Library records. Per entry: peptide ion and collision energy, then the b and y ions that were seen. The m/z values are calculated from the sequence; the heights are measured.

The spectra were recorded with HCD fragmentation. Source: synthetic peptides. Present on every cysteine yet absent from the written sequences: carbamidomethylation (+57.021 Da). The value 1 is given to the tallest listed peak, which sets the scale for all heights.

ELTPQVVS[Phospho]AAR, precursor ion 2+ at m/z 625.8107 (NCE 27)
454.223[1.00] (y(8)++)
907.440[0.55] (y(8)+)
504.747[0.26] (y(9)++)
243.134[0.21] (b(2)+)
344.182[0.13] (b(3)+)
1008.487[0.13] (y(9)+)
682.328[0.11] (y(6)+)
484.192[0.09] (y(4)+)
583.260[0.07] (y(5)+)
175.119[0.06] (y(1)+)
317.193[0.02] (y(3)+)

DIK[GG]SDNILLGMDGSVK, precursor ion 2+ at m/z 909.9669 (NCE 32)
693.324[1.00] (y(7)+)
1348.678[0.97] (y(13)+)
919.492[0.74] (y(9)+)
806.408[0.66] (y(8)+)
471.256[0.50] (b(3)+)
390.235[0.42] (y(4)+)
1261.646[0.37] (y(12)+)
505.262[0.28] (y(5)+)
1146.619[0.27] (y(11)+)
1032.576[0.21] (y(10)+)
636.302[0.19] (y(6)+)
147.113[0.16] (y(1)+)
795.911[0.15] (y(14)++)
558.288[0.11] (b(4)+)
673.315[0.08] (b(5)+)
229.118[0.07] (b(2)+)
787.380[0.07] (b(14)++)

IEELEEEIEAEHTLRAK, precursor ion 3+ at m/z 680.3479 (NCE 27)
898.955[1.00] (y(15)++)
243.134[0.54] (b(2)+)
963.476[0.44] (y(16)++)
777.892[0.42] (y(13)++)
834.434[0.40] (y(14)++)
372.177[0.24] (b(3)+)
713.370[0.23] (y(12)++)
648.849[0.10] (y(11)++)
584.328[0.07] (y(10)++)
725.442[0.05] (y(6)+)
1054.564[0.05] (y(9)+)
485.261[0.04] (b(4)+)
588.383[0.04] (y(5)+)
925.521[0.04] (y(8)+)
527.786[0.03] (y(9)++)
854.484[0.03] (y(7)+)
374.251[0.02] (y(3)+)
463.264[0.02] (y(8)++)
614.303[0.02] (b(5)+)
743.346[0.02] (b(6)+)
1167.648[0.02] (y(10)+)
363.224[0.01] (y(6)++)
487.335[0.01] (y(4)+)
872.388[0.01] (b(7)+)
1425.733[0.01] (y(12)+)

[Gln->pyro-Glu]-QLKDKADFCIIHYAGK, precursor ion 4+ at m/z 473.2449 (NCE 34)
438.235[1.00] (y(4)+)
575.294[0.84] (y(5)+)
204.134[0.72] (y(2)+)
468.245[0.56] (b(4)+)
275.171[0.55] (y(3)+)
688.378[0.42] (y(6)+)
545.255[0.33] (b(9)++)
147.113[0.30] (y(1)+)
288.150[0.28] (y(5)++)
391.706[0.27] (b(7)++)
334.192[0.26] (b(6)++)
601.797[0.26] (b(10)++)
481.250[0.25] (y(8)++)
554.784[0.25] (y(9)++)
596.340[0.25] (b(5)+)
439.229[0.23] (b(11)+++)
726.869[0.22] (b(12)++)
801.462[0.22] (y(7)+)
484.915[0.21] (b(12)+++)
353.218[0.18] (b(3)+)
782.404[0.18] (b(7)+)
1202.587[0.17] (b(10)+)
667.377[0.15] (b(6)+)
961.492[0.14] (y(8)+)
465.240[0.13] (b(8)++)
1089.503[0.13] (b(9)+)
344.692[0.11] (y(6)++)
658.339[0.11] (b(11)++)
612.298[0.09] (y(10)++)
647.816[0.09] (y(11)++)
225.123[0.07] (b(2)+)
401.235[0.07] (y(7)++)
539.269[0.07] (b(13)+++)
562.948[0.07] (b(14)+++)
298.674[0.06] (b(5)++)
929.473[0.06] (b(8)+)
1315.672[0.06] (b(11)+)
513.254[0.05] (y(13)+++)

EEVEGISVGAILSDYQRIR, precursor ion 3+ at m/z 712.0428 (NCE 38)
739.410[1.00] (y(13)++)
824.462[0.95] (y(15)++)
259.092[0.61] (b(2)+)
888.984[0.57] (y(16)++)
646.359[0.55] (y(11)++)
938.518[0.41] (y(17)++)
735.426[0.40] (y(5)+)
175.119[0.33] (y(1)+)
368.217[0.26] (y(5)++)
795.952[0.21] (y(14)++)
695.894[0.20] (y(12)++)
937.485[0.13] (y(7)+)
1050.569[0.13] (y(8)+)
525.788[0.09] (y(8)++)
1291.712[0.09] (y(11)+)
582.330[0.08] (y(9)++)
617.849[0.07] (y(10)++)
358.161[0.05] (b(3)+)
288.203[0.04] (y(2)+)
469.246[0.04] (y(7)++)
1163.653[0.04] (y(9)+)
1477.812[0.03] (y(13)+)

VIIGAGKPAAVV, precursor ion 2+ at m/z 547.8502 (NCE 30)
213.160[1.00] (b(2)+)
882.541[0.78] (y(10)+)
769.457[0.72] (y(9)+)
456.282[0.24] (y(5)+)
878.546[0.19] (b(10)+)
641.398[0.18] (y(7)+)
712.435[0.16] (y(8)+)
118.086[0.15] (y(1)+)
217.155[0.10] (y(2)+)
326.244[0.07] (b(3)+)
441.774[0.07] (y(10)++)
454.302[0.04] (b(5)+)
977.614[0.04] (b(11)+)
439.777[0.03] (b(10)++)
584.377[0.03] (y(6)+)
639.419[0.03] (b(7)+)
288.192[0.01] (y(3)+)

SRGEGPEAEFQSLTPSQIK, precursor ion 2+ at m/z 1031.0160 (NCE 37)
572.340[1.00] (y(5)+)
913.401[0.68] (b(9)+)
713.321[0.44] (b(7)+)
1489.692[0.33] (b(14)+)
430.204[0.32] (b(4)+)
147.113[0.31] (y(1)+)
260.197[0.25] (y(2)+)
784.358[0.22] (b(8)+)
1060.469[0.22] (b(10)+)
1275.560[0.22] (b(12)+)
673.388[0.20] (y(6)+)
1188.528[0.19] (b(11)+)
1388.644[0.19] (b(13)+)
475.287[0.16] (y(4)+)
638.284[0.13] (b(12)++)
244.140[0.12] (b(2)+)
388.255[0.10] (y(3)+)
487.226[0.08] (b(5)+)
745.350[0.08] (b(14)++)
457.204[0.07] (b(9)++)
530.738[0.07] (b(10)++)
594.768[0.07] (b(11)++)
873.504[0.07] (y(8)+)
1148.631[0.05] (y(10)+)
786.472[0.04] (y(7)+)
1673.777[0.04] (b(16)+)
301.162[0.03] (b(3)+)
694.826[0.03] (b(13)++)
1801.835[0.03] (b(17)+)

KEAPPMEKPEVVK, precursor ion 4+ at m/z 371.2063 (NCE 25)
329.182[1.00] (b(3)+)
426.235[0.78] (b(4)+)
480.265[0.78] (y(8)++)
528.792[0.77] (y(9)++)
571.345[0.61] (y(5)+)
147.113[0.21] (y(1)+)
699.440[0.19] (y(6)+)
828.483[0.19] (y(7)+)
414.745[0.14] (y(7)++)
246.181[0.11] (y(2)+)
350.224[0.08] (y(6)++)
352.863[0.08] (y(9)+++)
959.523[0.08] (y(8)+)
258.145[0.07] (b(2)+)
345.250[0.06] (y(3)+)
385.214[0.06] (y(10)+++)
523.287[0.06] (b(5)+)
213.621[0.05] (b(4)++)
262.147[0.05] (b(5)++)
911.466[0.03] (b(8)+)